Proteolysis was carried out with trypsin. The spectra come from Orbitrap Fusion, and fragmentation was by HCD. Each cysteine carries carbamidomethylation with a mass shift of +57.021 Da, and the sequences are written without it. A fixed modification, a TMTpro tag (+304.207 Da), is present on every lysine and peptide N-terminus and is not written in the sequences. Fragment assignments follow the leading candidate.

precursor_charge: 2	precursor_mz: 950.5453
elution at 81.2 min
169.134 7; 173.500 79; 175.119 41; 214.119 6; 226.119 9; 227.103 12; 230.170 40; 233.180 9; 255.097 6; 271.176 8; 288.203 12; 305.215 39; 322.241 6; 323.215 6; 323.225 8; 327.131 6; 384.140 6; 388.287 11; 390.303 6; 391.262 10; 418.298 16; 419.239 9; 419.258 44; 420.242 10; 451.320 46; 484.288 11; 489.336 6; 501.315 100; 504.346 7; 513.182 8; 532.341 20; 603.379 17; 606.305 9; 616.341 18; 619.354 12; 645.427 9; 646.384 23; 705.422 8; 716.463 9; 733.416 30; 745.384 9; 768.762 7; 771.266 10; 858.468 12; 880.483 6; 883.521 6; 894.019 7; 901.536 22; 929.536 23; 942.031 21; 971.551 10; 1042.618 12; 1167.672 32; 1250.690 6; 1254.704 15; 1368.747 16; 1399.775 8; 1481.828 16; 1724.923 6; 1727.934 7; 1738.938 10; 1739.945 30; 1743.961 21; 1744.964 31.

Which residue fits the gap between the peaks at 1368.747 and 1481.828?
Gap 113.081: leucine or isoleucine (L/I), residue mass 113.084.

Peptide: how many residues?
Its length is 14 residues.

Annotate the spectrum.
175.119: y1 +R | 288.203: y2 +I | 501.315: y4 +NV | 616.341: y5 +D | 745.384: y6 +E | 858.468: y7 +L | 971.551: y8 +L | 1167.672: y10 +PV | 1254.704: y11 +S | 1368.747: y12 +N | 1481.828: y13 +L | 419.258: b1 +N | 532.341: b2 +L | 646.384: b3 +N | 733.416: b4 +S | 929.536: b6 +PV | 1042.618: b7 +L | 1399.775: b10 +LED | 271.176: y2-NH3 | 484.288: y4-NH3 | 391.262: a1 | 504.346: a2 | 705.422: a4 | 901.536: a6 | 942.031: prec-NH3^2 | 214.119: int NV | 305.215: cleaved tag

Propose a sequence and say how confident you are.
NLNSPVLLEDNVIR
Est. probability: 0.99